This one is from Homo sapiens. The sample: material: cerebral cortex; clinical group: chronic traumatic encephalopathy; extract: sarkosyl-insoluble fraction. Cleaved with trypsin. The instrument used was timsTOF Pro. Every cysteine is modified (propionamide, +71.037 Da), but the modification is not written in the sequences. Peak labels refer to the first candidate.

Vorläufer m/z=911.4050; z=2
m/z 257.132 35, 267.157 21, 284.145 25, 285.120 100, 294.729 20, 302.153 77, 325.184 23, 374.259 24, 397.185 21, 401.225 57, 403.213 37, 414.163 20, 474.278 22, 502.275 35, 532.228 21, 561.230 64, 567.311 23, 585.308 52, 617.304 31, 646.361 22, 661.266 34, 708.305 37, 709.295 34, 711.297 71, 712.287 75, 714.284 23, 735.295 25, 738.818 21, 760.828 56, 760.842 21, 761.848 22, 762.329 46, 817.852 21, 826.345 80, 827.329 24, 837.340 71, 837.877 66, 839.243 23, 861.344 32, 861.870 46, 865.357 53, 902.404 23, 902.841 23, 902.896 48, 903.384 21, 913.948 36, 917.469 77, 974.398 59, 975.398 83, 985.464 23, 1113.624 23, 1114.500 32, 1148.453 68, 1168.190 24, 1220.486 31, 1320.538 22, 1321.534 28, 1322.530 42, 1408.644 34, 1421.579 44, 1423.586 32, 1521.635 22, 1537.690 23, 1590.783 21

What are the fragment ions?
284.145 -> b3-H2O+ | 285.120 -> y2+ | 302.153 -> b3+ | 401.225 -> b4+ | 414.163 -> y3+ | 474.278 -> a5+ | 502.275 -> b5+ | 561.230 -> y4+ | 585.308 -> b6-H2O+ | 708.305 -> y5+ | 711.297 -> y11++ | 760.828 -> y12++ | 826.345 -> y13++ | 837.340 -> y6+ | 837.877 -> b14++ | 861.870 -> y14++ | 902.404 -> prec-H2O++ | 902.896 -> prec-NH3++ | 974.398 -> y7+ | 985.464 -> b9+ | 1114.500 -> b10+ | 1148.453 -> y8+ | 1320.538 -> y10+ | 1321.534 -> y10+ iso1 | 1322.530 -> y10+ iso2 | 1408.644 -> b12+ | 1421.579 -> y11+ | 1537.690 -> b13+

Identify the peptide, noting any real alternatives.
VAMVTTACHEFFEHE - confident

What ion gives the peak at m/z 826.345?
The peak at m/z 826.345 belongs to y13++, i.e. the last 13 residues (MVTTACHEFFEHE), charge 2+.

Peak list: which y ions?
y2, y3, y4, y5, y6, y7, y8, y10, y11, y12, y13 and y14.

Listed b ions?
b3, b4, b5, b9, b10, b12, b13 and b14.

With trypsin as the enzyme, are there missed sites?
The peptide contains none.